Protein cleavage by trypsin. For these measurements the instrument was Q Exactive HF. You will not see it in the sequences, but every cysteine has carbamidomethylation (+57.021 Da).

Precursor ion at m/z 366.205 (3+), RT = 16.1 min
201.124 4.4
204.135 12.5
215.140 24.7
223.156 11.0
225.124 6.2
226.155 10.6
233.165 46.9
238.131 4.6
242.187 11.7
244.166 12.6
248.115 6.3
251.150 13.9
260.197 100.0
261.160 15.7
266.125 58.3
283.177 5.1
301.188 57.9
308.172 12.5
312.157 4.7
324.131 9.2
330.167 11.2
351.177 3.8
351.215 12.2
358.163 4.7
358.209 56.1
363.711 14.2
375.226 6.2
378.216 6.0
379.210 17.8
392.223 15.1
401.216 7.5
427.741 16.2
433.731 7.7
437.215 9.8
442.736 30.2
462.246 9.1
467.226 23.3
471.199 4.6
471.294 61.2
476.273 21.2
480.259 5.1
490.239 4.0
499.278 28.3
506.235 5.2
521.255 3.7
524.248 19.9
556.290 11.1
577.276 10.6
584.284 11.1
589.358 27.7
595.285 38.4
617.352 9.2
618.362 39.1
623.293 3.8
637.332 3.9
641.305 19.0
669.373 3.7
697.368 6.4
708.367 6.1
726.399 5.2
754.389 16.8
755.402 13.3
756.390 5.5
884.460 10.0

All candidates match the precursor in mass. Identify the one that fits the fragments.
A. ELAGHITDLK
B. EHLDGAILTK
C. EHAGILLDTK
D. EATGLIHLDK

Answer: A

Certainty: very high, 99%
Peak assignments: a2 at 215.140, b2-H2O at 225.124, y2-H2O at 242.187, y2 at 260.197, internal AGH at 266.125, internal GHI at 308.172, internal ITD-H2O at 312.157, internal ITD at 330.167, y6++ at 363.711, y3 at 375.226, internal LAGH at 379.210, y7++ at 392.223, y8++ at 427.741, internal HITD at 467.226, y4 at 476.273, b5-H2O at 490.239, y5 at 589.358